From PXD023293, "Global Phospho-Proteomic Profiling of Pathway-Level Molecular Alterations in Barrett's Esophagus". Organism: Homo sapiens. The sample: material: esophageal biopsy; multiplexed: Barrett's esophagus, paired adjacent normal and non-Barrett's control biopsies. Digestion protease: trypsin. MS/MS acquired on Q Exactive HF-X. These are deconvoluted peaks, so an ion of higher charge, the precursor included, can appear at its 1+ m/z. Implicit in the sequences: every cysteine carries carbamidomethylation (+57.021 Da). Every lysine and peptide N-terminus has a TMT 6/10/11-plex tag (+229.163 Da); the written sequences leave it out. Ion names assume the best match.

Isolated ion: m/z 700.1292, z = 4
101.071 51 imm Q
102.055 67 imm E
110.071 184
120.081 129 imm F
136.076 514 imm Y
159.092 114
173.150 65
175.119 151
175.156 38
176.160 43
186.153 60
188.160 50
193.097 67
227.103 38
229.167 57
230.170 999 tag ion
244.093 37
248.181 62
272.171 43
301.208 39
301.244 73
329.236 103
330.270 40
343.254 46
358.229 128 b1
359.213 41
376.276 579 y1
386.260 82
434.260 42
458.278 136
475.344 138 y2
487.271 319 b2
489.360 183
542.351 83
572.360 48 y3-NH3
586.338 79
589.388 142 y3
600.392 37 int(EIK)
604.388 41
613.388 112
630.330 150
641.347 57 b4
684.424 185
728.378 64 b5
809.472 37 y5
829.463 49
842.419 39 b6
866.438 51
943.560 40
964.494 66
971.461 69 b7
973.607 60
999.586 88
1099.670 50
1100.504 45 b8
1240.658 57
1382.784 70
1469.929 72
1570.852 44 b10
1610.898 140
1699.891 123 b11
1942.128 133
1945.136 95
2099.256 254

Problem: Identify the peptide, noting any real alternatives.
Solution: QEPGSNEEIKEFAAGYNVK
Match confidence: 0.99